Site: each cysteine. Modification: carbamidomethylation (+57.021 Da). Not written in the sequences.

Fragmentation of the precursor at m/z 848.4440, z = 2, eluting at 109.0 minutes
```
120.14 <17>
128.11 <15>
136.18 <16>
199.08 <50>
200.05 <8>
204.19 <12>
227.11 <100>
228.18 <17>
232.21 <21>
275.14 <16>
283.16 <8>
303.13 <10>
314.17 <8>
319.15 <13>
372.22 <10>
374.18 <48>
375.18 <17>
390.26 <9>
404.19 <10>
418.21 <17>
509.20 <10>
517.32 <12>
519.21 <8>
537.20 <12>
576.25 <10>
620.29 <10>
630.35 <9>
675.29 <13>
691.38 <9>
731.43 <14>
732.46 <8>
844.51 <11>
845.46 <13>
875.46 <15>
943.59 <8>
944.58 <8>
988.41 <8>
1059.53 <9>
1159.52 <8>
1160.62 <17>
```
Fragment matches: [(120.14, "imm F"), (136.18, "imm Y"), (199.08, "a2"), (204.19, "y2"), (227.11, "b2"), (319.15, "y3"), (374.18, "b3"), (375.18, "b3 13C"), (418.21, "y4"), (509.20, "a4"), (517.32, "y5"), (519.21, "b4-H2O"), (537.20, "b4"), (630.35, "y6"), (731.43, "y7"), (732.46, "y7 13C"), (844.51, "y8"), (943.59, "y9"), (1159.52, "y11")]
Best hit: [Delta:H(2)C(2)]-AEFYSEVLTLVVDGK
Estimated confidence: 60%
Next best: [Delta:H(2)C(2)]-AEFYSEVLTIVVDGK, probability 30%
I/L variants: identical fragment masses.
Observed mass: 1694.873 Da

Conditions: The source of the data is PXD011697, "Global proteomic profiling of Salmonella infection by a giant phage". The biological source of the sample is Salmonella phage SPN3US. Recorded for this sample: material: cells; medium: M9CA medium with glucose. Cleaved with trypsin. The mass spectrometer used for acquisition was Orbitrap Fusion Lumos. Fragment tolerance: 0.5 m/z.